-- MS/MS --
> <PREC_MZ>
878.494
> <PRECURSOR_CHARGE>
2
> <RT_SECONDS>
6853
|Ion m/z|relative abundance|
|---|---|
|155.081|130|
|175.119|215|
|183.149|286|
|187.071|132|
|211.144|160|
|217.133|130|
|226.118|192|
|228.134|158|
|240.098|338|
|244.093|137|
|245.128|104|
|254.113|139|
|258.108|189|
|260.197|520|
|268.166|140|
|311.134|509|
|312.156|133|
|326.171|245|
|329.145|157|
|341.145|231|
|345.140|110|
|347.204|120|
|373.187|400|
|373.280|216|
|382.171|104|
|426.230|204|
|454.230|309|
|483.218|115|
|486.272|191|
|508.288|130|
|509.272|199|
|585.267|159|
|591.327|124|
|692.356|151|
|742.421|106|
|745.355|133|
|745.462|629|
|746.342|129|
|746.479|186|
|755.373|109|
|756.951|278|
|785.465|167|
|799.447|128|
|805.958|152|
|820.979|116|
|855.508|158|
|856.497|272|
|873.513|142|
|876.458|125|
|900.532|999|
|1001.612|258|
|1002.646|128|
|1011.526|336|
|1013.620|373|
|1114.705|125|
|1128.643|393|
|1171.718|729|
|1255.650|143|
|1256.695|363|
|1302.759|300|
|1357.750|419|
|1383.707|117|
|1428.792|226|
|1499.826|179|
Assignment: DAGPLMGLKQPFQILK
Certainty: 0.99
Mods: none | Chemical formula: C81H134N20O21S | Intensity explained: 44% | Bonds covered: 13 of 15 | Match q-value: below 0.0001 | Source protein: 30S ribosomal protein S1 (rpsA, Q5LVA0) | Position in protein: 147-162 | Protein's organism: Ruegeria pomeroyi | Precursor neutral mass: 1754.973 Da | Order not fixed by the main ion series: P11-F12, L15-K16
Ion assignments:
187.071,b2
226.118,int(AGP)
244.093,b3
260.197,y2
268.166,int(GPL)
341.145,b4
373.187,int(QPF)
373.280,y3
454.230,b5
486.272,int(PFQI)
585.267,b6
692.356,b13++
745.462,y6
755.373,b8
756.951,y13++
785.465,y14++
820.979,y15++
856.497,y7-NH3
873.513,y7
1001.612,y8
1011.526,b10
1114.705,y9
1171.718,y10
1255.650,b12
1302.759,y11
1383.707,b13

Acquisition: Species in the dataset: Alteromonas macleodii and Ruegeria pomeroyi DSS-3. Sample conditions: strain: DSS-3; material: cells; medium: acetate. The peptides result from digestion with trypsin. MS used: Orbitrap Fusion.